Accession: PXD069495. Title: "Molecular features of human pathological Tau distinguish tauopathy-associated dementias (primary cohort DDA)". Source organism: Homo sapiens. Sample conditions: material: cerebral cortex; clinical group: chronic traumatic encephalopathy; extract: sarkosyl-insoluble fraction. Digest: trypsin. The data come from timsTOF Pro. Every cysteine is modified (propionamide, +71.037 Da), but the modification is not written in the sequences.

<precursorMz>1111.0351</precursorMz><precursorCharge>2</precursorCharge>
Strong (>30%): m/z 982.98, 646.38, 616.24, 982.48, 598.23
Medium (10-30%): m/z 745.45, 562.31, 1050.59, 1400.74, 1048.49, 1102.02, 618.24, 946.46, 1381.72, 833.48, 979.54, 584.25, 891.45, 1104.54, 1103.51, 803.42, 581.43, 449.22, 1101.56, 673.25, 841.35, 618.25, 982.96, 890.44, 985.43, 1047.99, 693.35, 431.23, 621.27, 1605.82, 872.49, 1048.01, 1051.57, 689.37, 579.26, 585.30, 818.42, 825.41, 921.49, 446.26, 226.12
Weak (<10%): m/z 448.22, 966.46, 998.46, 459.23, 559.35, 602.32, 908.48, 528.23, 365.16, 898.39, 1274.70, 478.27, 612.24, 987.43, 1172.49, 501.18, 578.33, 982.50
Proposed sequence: GAEPSCPQGSWAFSVSLGELK
Est. probability: 99%
Mods: only the fixed ones; Chemical formula: C98H149N25O32S; Mass error: +1.6 ppm; Matched intensity: 47%; Cleavages seen: 11 of 20; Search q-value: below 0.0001; Protein match: TBC1 domain family member 17 (TBC1D17, Q9HA65); Location: 107-127; Residues whose order the peaks leave open: G1-E3, P4-S5, P7-Q8, S10-W11, F13-S14, G18-K21
Peak identities: 446.26 y4 | 559.35 y5 | 646.38 y6 | 745.45 y7 | 979.54 y9 | 1050.59 y10 | 1605.82 y15 | 803.42 y15 2+ | 890.44 y16 2+ | 982.48 y18 2+ | 616.24 b6 | 841.35 b8 | 898.39 b9 | 598.23 b6-H2O | 1102.02 parent-H2O 2+ | 584.25 int(PSCPQ) | 982.98 y18 2+ 13C